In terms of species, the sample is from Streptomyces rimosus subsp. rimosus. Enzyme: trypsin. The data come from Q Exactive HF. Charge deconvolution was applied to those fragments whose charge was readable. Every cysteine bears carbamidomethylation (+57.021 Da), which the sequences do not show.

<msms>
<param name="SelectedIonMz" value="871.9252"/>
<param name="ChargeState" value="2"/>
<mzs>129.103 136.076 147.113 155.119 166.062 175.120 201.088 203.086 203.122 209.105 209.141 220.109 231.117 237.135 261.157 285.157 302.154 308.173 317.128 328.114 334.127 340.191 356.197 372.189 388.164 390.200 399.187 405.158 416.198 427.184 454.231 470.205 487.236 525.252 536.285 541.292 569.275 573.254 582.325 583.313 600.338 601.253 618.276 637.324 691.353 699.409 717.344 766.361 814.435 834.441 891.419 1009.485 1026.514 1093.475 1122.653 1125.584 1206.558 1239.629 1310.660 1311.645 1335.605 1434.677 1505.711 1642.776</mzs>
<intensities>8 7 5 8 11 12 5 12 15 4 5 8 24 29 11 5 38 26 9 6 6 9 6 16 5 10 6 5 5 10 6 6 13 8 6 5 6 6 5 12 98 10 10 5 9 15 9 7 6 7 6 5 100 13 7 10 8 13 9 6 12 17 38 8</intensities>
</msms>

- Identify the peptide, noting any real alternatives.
  VMAMANVPDDVPIENK
Match confidence: confident, 99%

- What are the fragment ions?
  y(1)-H2O at 129.10, y(1) at 147.11, int MA at 203.09, a(2) at 203.12, b(2) at 231.12, y(2) at 261.16, int ANV at 285.16, b(3) at 302.15, int MAN at 317.13, int PDD at 328.11, int MAM at 334.13, int PIE at 340.19, y(3)-H2O at 372.19, int AMAN at 388.16, y(3) at 390.20, int MANV at 416.20, int VPDD at 427.18, int PIEN at 454.23, y(5)-H2O at 582.33, y(5)-NH3 at 583.31, y(5) at 600.34, b(6)-NH3 at 601.25, b(6) at 618.28, int PDDVPI at 637.32, y(6) at 699.41, b(7) at 717.34, y(7) at 814.44, y(9)-NH3 at 1009.49, y(9) at 1026.51, y(10) at 1125.58, y(11) at 1239.63, y(12) at 1310.66

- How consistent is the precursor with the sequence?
  m/z calculated: 871.9262. Resulting error: -1.2 ppm.